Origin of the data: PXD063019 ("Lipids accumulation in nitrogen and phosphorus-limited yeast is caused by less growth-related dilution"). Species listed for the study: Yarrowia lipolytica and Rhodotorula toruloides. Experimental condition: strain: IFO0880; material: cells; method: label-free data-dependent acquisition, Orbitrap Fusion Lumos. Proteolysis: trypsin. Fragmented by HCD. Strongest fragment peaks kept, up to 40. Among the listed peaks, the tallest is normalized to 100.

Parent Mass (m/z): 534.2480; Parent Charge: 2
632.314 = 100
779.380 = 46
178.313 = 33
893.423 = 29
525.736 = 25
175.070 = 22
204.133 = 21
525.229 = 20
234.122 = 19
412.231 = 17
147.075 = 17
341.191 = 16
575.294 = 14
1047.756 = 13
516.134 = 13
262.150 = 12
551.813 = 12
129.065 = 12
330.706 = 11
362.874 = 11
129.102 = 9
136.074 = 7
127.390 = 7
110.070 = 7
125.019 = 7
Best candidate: SSNFGYAHGK, probability 0.99
Elemental formula: C47H66N14O15
Monoisotopic mass: 1066.4832 Da
Mass error: -1.6 ppm
Matched intensity: 66%
Bond coverage: 7 of 9
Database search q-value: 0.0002
Fragment assignments: y6 = 632.31; y7 = 779.38; y8 = 893.42; prec-17(2+) = 525.74; b2 = 175.07; y2 = 204.13; y4 = 412.23; a2 = 147.08; y3 = 341.19; y5 = 575.29; y1-18 = 129.10; Imm-Y = 136.07; Imm-H = 110.07